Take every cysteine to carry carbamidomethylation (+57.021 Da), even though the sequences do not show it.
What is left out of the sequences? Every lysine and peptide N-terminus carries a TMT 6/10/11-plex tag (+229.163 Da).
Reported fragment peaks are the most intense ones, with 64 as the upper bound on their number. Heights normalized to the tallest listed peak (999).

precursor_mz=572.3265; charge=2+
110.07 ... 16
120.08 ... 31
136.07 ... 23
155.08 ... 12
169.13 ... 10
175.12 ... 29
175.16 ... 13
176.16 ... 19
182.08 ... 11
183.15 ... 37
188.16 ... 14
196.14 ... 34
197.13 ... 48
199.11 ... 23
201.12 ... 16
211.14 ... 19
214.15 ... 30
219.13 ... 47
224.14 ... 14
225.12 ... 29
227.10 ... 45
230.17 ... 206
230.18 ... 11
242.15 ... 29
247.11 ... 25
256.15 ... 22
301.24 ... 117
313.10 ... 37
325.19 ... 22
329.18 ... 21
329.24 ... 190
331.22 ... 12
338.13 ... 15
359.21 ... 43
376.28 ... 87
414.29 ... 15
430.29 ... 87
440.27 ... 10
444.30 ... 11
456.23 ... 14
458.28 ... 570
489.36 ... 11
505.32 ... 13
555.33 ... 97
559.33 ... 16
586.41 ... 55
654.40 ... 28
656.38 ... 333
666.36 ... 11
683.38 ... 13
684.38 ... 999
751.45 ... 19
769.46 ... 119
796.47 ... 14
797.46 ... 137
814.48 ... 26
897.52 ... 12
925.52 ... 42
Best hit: VEPEIQLS (very strong)
Mods: only the fixed ones | Elemental formula: C48[13C]4H87N10[15N]O17 | Monoisotopic mass: 1142.6386 Da | Precursor error: -0.1 ppm | Explained intensity: 78% | Bonds covered: 6 of 7 | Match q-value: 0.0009 | Protein match: Dehydrogenase/reductase SDR family member 13 (DHRS13, Q6UX07) | Protein's organism: Homo sapiens
Peak annotations: 219.13 y2; 329.24 b1; 458.28 b2; 555.33 b3; 684.38 b4; 797.46 b5; 925.52 b6; 201.12 y2-H2O; 329.18 y3-H2O; 440.27 b2-H2O; 666.36 b4-H2O; 301.24 a1; 430.29 a2; 656.38 a4; 769.46 a5; 897.52 a6; 199.11 internal EP-CO; 214.15 internal IQ-CO; 227.10 internal EP; 242.15 internal IQ; 230.17 tag ion

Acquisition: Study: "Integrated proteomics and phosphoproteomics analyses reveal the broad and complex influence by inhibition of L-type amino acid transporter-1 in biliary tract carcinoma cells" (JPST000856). The biological source of the sample is Homo sapiens. The sample: strain: KKU-100; material: biliary tract cancer cells; extract: whole proteome. Proteins were subjected to digestion with trypsin. Spectrometer: Q Exactive.